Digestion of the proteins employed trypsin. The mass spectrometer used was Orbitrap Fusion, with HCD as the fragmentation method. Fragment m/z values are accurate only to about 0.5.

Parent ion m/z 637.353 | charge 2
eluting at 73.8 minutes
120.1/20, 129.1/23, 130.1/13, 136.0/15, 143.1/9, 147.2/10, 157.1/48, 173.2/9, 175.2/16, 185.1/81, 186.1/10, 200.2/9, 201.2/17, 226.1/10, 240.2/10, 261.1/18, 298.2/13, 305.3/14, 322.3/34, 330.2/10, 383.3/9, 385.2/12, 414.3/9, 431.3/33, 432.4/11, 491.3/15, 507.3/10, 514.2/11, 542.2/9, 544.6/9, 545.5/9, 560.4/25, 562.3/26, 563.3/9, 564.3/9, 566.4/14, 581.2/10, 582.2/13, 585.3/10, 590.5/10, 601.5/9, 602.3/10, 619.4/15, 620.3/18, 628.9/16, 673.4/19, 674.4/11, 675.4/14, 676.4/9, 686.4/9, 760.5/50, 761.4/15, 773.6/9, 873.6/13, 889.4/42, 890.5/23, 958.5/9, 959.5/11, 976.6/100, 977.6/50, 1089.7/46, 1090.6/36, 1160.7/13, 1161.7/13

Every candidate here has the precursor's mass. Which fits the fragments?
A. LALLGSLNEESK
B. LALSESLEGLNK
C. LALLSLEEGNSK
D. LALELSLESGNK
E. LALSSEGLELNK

It's B: LALSESLEGLNK.

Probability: 0.99
Fragment matches:
129.1: y1-H2O
147.2: y1
157.1: a2
185.1: b2
261.1: y2
298.2: b3
385.2: b4
414.3: y4-NH3
431.3: y4
432.4: y4 M+1
514.2: b5
545.5: y10++
560.4: y5
601.5: b6
673.4: y6
760.5: y7
761.4: y7 M+1
889.4: y8
890.5: y8 M+1
958.5: y9-H2O
959.5: y9-NH3
976.6: y9
977.6: y9 M+1
1089.7: y10
1090.6: y10 M+1
1160.7: y11